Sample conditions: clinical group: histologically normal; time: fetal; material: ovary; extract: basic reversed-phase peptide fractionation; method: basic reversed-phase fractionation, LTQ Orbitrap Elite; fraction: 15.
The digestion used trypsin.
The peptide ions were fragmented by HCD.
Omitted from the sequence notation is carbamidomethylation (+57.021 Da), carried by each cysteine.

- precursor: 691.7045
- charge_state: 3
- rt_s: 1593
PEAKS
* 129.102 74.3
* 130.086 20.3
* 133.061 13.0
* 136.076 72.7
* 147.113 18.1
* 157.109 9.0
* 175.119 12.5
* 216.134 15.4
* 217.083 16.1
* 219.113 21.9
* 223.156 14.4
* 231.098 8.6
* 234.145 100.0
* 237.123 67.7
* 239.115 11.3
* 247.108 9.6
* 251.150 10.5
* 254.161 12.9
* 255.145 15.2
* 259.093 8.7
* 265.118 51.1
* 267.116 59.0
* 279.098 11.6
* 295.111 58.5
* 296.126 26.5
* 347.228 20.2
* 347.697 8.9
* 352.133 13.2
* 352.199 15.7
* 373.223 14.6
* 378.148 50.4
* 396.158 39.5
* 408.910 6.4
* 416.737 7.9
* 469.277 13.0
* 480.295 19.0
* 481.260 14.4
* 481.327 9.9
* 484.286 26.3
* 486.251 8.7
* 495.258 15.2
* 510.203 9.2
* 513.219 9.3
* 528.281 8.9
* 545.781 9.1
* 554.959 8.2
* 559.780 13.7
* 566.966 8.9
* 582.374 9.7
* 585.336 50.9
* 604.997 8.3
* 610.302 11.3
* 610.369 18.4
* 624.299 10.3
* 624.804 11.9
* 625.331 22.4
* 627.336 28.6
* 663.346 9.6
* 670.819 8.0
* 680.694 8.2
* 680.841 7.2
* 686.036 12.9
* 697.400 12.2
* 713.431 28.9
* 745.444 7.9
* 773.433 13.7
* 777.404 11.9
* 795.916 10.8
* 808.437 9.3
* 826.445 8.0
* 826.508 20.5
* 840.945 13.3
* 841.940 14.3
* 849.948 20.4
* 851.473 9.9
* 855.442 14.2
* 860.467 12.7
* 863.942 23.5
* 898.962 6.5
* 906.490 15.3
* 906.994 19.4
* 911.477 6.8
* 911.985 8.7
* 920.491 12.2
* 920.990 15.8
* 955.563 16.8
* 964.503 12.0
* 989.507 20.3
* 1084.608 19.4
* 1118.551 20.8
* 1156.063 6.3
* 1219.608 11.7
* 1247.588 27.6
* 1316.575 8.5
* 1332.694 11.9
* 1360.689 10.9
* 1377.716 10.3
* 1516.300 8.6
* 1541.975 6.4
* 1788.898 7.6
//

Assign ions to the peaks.
- y1 +K, 147.113
- y2 +S, 234.145
- y3 +I, 347.228
- y4 +H, 484.286
- y5 +T, 585.336
- y6 +K, 713.431
- y7 +L, 826.508
- y8 +E, 955.563
- y9 +E, 1084.608
- b2 +RP, 254.161
- b4 +KV, 481.327
- b5 +E, 610.369
- b6 +Y, 773.433
- b7 +S, 860.467
- b8 +E, 989.507
- b8(2+), 495.258
- b9 +E, 1118.551
- b9(2+), 559.780
- b10 +E, 1247.588
- b10(2+), 624.299
- b11 +L, 1360.689
- b11(2+), 680.841
- b14(2+) +KTH, 863.942
- b15(2+) +I, 920.491
- y1-18, 129.102
- y1-17, 130.086
- y2-18, 216.134
- y8-18(2+), 469.277
- b8-18(2+), 486.251
- b14-17(2+), 855.442
- b15-18(2+), 911.477
- b15-17(2+), 911.985
- a5, 582.374
- p-17(3+), 686.036
- internal THI, 352.199
- internal LKTH, 480.295
- immonium Y, 136.076
- b10(2+) iso1, 624.804
- b15(2+) iso1, 920.990

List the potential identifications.
RPKVEYSEEELKTHISK
Confidence: 0.99
Lower-ranked matches: n/a

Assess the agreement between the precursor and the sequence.
m/z calculated: 691.7040. Resulting error: +0.7 ppm.